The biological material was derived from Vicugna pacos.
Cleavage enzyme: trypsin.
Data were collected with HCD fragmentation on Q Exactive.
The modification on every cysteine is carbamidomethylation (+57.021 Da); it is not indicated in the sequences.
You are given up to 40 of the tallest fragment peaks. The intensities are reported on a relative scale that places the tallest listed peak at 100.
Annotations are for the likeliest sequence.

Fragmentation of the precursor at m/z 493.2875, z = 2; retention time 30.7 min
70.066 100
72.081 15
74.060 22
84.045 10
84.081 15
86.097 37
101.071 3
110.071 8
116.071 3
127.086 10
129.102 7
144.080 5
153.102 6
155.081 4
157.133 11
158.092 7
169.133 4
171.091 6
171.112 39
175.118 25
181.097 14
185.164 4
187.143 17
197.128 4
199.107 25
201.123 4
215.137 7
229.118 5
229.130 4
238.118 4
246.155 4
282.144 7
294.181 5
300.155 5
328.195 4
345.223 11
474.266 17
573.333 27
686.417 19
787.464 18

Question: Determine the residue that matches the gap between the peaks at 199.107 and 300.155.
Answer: The difference is 101.048, which corresponds to threonine (T), residue mass 101.048.

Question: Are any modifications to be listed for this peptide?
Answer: Negative.

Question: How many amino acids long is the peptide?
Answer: Residue count: 9.

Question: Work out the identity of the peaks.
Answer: 70.066 = immonium P, 72.081 = immonium V, 74.060 = a1, 84.045 = immonium E-H2O, 86.097 = immonium L/I, 158.092 = y1-NH3, 171.112 = a2, 175.118 = y1, 181.097 = b2-H2O, 187.143 = int(TL-CO), 197.128 = int(TL-H2O), 199.107 = b2, 201.123 = int(VE-CO), 215.137 = int(TL), 229.118 = int(VE), 229.130 = y2-NH3, 246.155 = y2, 282.144 = b3-H2O, 300.155 = b3, 328.195 = y3-NH3, 345.223 = y3, 474.266 = y4, 573.333 = y5, 686.417 = y6, 787.464 = y7

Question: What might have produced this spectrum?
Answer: TPTLVEVAR - 99%

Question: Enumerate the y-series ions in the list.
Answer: y1, y2, y3, y4, y5, y6 and y7.

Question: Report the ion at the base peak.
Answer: m/z 70.066 represents immonium P, namely the immonium ion of proline.

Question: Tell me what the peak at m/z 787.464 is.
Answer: m/z 787.464, ion y7, the last 7 residues (TLVEVAR), charge 1+.

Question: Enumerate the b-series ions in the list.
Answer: b2 and b3.